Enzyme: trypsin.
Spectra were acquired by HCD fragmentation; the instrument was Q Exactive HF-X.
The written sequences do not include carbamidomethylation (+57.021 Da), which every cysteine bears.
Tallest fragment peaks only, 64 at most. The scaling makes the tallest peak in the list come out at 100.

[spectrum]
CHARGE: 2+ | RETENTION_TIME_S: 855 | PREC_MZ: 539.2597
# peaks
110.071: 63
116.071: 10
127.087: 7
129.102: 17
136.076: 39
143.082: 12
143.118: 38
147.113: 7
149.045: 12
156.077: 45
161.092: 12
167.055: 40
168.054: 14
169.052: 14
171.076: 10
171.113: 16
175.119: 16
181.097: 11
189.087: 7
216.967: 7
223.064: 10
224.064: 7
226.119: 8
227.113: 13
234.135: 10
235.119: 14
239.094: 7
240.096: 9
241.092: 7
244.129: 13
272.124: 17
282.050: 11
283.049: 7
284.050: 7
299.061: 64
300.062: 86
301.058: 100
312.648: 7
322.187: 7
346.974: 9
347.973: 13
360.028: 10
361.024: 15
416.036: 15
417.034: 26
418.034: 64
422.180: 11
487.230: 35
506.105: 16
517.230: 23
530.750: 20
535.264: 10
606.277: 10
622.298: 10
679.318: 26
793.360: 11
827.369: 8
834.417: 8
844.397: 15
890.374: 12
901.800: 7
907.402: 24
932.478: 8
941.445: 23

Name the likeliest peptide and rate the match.
AVNNGSLCSR
Assignment confidence: confident, 99%
Other candidates: none

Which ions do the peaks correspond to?
* 143.118 = a(2)
* 171.113 = b(2)
* 175.119 = y(1)
* 422.180 = y(3)
* 535.264 = y(4)
* 622.298 = y(5)
* 679.318 = y(6)
* 793.360 = y(7)
* 890.374 = y(8)-NH3
* 907.402 = y(8)

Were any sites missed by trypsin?
Zero.

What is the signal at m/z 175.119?
The ion y(1) gives the peak at m/z 175.119; it corresponds to the last residue (R), charge 1+.

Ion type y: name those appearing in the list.
y1, y3, y4, y5, y6, y7 and y8.

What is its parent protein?
Pyruvate kinase (A0A0F7SM74), residues 181 to 190.